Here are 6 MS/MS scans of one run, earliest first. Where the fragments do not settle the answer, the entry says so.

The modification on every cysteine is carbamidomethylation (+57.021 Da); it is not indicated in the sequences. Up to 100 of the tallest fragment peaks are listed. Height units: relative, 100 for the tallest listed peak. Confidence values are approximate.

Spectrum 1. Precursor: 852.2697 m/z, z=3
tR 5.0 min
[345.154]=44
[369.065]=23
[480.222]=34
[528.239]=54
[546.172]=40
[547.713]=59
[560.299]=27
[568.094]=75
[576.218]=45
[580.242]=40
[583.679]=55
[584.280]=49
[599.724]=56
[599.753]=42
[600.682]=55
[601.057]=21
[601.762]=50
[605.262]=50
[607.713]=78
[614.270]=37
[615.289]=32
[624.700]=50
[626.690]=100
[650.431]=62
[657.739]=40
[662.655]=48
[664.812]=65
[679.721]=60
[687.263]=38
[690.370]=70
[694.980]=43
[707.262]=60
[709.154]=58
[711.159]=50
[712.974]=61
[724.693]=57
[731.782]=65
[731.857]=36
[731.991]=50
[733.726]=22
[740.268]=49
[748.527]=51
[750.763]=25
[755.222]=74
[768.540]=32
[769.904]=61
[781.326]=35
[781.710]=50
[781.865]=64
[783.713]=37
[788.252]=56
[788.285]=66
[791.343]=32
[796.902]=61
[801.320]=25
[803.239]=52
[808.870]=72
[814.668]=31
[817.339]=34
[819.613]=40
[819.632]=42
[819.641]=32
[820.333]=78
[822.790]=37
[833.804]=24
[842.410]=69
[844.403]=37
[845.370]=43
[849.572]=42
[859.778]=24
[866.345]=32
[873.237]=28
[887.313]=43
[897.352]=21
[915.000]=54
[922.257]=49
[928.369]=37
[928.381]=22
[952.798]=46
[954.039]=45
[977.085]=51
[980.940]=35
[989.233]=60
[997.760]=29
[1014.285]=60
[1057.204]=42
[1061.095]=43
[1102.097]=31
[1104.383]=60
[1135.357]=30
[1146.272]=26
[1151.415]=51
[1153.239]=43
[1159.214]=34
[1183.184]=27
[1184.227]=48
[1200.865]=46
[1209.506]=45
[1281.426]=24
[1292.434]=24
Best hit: not identified
Observed mass: 2553.787 Da

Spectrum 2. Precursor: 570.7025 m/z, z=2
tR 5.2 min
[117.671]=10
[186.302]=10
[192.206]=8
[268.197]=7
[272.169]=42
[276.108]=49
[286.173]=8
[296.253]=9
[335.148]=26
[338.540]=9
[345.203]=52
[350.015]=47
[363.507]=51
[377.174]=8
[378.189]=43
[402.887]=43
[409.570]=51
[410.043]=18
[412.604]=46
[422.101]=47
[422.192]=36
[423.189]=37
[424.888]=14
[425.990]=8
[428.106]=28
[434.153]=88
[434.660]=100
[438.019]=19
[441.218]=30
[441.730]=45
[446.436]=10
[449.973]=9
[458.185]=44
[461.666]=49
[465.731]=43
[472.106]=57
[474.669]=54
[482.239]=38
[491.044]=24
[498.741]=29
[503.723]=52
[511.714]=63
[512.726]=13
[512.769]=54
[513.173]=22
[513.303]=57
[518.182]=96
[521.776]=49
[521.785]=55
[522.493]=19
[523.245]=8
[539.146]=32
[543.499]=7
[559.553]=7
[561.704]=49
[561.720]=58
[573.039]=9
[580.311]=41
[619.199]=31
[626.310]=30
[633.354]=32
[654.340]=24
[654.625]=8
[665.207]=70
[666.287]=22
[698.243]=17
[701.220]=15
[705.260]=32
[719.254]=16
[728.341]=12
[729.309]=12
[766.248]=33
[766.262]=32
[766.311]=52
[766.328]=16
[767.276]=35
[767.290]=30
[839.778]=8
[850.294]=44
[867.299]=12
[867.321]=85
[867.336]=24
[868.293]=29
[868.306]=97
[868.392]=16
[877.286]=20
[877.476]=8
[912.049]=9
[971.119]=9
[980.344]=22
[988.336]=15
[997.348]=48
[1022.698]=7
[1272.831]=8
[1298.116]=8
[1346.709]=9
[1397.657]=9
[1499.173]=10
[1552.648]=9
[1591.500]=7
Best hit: SGETTY[Phospho]SCR
Confidence: 30%
Observed mass: 1139.390 Da
Peak identities: 518.182 y8-H2O²⁺, 434.153 y6²⁺, 665.207 y4, 561.704 p-H2O²⁺, 458.185 b5-H2O, 766.262 y5, 335.148 y2, 701.220 b6-H2O, 867.299 y6

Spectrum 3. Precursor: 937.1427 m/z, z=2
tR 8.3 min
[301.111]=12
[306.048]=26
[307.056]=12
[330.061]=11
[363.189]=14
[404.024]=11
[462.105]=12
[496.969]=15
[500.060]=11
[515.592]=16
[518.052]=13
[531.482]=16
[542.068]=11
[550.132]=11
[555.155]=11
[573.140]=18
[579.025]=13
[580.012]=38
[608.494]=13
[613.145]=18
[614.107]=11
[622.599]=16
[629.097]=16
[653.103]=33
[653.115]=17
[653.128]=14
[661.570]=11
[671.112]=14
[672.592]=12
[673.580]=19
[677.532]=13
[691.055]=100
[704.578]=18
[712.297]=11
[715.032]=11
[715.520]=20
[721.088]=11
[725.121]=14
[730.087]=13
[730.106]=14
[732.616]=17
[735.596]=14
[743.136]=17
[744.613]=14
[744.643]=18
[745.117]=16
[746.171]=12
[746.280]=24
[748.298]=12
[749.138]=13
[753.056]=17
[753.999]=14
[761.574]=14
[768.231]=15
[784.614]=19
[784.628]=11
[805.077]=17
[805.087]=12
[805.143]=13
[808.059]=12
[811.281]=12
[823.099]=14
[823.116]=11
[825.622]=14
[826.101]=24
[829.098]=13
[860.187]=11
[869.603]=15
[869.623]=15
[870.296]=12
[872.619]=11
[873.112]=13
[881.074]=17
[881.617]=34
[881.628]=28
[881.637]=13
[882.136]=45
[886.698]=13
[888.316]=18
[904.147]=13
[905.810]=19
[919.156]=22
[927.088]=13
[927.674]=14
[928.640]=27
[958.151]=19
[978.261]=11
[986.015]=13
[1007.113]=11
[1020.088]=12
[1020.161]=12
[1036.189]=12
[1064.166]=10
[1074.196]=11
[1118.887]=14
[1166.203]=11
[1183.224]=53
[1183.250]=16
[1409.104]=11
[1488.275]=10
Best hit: unidentified
Observed mass: 1872.271 Da

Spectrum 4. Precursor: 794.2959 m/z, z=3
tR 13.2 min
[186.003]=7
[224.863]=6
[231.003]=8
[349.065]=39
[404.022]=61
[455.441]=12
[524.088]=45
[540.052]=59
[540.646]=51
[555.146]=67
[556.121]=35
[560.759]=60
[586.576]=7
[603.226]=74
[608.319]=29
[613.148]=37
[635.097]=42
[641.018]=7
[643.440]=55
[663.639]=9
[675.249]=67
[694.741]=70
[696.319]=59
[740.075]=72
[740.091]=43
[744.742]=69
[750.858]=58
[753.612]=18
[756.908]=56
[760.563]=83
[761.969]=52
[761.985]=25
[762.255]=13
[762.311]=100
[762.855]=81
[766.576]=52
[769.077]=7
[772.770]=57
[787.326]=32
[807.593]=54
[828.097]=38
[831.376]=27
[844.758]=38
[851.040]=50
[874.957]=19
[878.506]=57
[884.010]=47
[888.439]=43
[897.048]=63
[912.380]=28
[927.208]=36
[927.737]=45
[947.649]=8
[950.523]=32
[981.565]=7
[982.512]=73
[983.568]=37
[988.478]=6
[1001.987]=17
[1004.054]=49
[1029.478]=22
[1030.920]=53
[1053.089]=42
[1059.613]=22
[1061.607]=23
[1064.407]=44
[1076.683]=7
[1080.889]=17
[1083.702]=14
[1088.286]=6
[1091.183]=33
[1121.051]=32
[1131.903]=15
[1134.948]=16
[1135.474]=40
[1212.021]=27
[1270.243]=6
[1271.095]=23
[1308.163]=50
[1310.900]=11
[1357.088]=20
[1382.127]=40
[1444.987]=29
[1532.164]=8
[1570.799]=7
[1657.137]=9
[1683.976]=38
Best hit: unknown
Observed mass: 2379.866 Da

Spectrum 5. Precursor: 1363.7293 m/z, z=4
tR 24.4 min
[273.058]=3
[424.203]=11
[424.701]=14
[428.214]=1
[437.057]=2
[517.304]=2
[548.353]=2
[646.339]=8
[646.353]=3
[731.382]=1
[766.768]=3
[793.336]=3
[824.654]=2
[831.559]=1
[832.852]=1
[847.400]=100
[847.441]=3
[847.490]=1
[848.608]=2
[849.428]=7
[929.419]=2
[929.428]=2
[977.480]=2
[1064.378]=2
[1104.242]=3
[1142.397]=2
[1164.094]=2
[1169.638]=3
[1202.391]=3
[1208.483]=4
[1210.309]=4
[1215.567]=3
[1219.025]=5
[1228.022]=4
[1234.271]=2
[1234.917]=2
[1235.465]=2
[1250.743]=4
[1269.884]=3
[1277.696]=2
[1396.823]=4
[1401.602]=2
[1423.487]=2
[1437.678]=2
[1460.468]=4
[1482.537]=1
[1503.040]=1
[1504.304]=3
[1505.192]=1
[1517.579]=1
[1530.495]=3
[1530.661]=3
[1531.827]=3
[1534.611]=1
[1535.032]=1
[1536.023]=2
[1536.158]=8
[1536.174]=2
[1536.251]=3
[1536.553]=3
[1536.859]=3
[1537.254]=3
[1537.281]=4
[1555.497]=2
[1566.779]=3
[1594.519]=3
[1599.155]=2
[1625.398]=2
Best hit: unknown
Observed mass: 5450.888 Da

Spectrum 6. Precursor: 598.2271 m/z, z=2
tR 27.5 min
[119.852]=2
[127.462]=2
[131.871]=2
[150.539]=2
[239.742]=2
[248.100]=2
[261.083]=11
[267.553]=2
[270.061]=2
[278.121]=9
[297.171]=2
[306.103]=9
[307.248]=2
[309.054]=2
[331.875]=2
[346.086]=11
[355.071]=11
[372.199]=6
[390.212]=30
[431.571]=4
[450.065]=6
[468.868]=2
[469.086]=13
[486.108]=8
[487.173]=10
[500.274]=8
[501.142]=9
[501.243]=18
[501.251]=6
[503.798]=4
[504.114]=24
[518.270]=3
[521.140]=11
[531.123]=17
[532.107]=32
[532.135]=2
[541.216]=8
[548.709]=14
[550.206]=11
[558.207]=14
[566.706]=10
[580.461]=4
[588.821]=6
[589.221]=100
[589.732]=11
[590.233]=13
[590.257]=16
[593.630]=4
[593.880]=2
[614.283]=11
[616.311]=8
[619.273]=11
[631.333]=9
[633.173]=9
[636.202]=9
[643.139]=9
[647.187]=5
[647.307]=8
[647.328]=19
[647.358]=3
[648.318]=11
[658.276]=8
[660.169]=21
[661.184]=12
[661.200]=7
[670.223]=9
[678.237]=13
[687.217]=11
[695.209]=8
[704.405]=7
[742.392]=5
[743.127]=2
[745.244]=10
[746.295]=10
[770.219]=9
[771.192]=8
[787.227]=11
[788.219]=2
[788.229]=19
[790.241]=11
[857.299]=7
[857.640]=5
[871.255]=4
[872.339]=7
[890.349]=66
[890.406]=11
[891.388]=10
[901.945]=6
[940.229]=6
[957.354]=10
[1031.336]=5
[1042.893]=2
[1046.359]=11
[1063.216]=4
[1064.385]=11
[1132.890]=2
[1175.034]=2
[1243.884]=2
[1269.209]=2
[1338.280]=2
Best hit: none found
Observed mass: 1194.440 Da

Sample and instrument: Derived from Homo sapiens. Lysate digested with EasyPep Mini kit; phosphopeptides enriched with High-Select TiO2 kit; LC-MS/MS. Sample conditions: strain: HEK293T; material: cell lysate; extract: TiO2 phosphopeptide enrichment. Cleavage enzyme: trypsin.